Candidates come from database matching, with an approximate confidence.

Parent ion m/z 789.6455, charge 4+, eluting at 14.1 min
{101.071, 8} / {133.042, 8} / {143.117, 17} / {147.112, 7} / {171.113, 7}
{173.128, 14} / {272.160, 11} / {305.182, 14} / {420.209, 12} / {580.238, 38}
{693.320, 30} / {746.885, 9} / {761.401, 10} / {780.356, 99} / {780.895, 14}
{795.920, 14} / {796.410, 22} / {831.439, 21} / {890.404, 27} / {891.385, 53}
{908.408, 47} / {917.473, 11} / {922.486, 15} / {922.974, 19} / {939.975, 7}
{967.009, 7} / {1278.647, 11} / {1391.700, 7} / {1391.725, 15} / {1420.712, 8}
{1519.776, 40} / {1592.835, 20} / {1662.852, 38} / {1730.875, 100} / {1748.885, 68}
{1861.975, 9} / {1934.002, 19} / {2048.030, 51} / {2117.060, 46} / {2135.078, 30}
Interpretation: AVTVNLFHMQHLQAASLADSLQSLC[Carbamidomethyl]DSAK (confident, 99%)
PTMs: carbamidomethylation on C25
Calculated mass: 3154.5540 Da
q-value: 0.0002
Stretches of unproven order: A1-V2, V4-H11, S27-A28
Ions assigned: 101.07 is immonium Q | 133.04 is immonium C(cam) | 143.12 is a2 | 147.11 is y1 | 171.11 is b2 | 272.16 is b3 | 305.18 is y3 | 420.21 is y4 | 580.24 is y5 | 693.32 is y6 | 780.36 is y7 | 795.92 is b14(2+) | 831.44 is b15(2+) | 890.40 is y8-H2O | 891.39 is y8-NH3 | 908.41 is y8 | 922.49 is b17-H2O(2+) | 922.97 is b17-NH3(2+) | 967.01 is b18(2+) | 1278.65 is b11 | 1391.73 is b12 | 1519.78 is b13 | 1730.88 is b16-H2O | 1748.89 is b16 | 1861.98 is b17 | 2048.03 is b19 | 2117.06 is b20-H2O | 2135.08 is b20

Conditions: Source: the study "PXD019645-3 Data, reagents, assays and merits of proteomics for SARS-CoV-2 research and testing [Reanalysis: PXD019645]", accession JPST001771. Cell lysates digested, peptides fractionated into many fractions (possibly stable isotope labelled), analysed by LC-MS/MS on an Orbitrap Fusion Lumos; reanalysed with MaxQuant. Sample details: material: cells. Proteins were proteolysed with trypsin. The measurements were made on Orbitrap Fusion Lumos.